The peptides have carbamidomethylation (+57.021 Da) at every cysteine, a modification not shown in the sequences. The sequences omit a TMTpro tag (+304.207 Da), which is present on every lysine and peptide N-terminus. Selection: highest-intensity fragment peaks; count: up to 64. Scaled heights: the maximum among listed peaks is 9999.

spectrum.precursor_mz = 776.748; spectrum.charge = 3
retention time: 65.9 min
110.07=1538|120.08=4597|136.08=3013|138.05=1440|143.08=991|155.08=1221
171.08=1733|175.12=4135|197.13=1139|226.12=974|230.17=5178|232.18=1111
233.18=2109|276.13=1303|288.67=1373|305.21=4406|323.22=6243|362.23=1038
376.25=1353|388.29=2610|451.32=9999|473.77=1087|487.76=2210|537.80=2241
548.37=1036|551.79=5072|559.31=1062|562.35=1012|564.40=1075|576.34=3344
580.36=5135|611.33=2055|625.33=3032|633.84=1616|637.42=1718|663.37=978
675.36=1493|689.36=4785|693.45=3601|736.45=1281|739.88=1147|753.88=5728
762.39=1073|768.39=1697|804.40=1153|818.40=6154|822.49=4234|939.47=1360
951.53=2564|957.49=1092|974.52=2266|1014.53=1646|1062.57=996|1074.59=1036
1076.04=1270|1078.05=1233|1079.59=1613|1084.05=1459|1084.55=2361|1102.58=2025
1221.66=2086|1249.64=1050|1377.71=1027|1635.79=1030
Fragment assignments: {"451.32": "y1", "580.36": "y2", "693.45": "y3", "822.49": "y4", "951.53": "y5", "1079.59": "y6", "576.34": "b2", "288.67": "b2(2+)", "974.52": "b6", "487.76": "b6(2+)", "1102.58": "b7", "551.79": "b7(2+)", "1249.64": "b8", "625.33": "b8(2+)", "1377.71": "b9", "689.36": "b9(2+)", "753.88": "b10(2+)", "1635.79": "b11", "818.40": "b11(2+)", "939.47": "b13(2+)", "562.35": "y2-H2O", "1062.57": "y6-NH3", "559.31": "b2-NH3", "957.49": "b6-NH3", "1074.59": "a7", "276.13": "int(QF)", "120.08": "Imm-F", "305.21": "intact tag"}
Call: RDPTAEQFQEELEK
Probability correct: 0.99
Formula: C89[13C]14H164N22[15N]4O34
Explained intensity: 56%
Bonds covered: 9 of 13
Neutral mass: 2327.222 Da

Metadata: Organism: Homo sapiens. The peptides come from proteins digested with trypsin. Spectra from Orbitrap Exploris 480, fragmentation method HCD.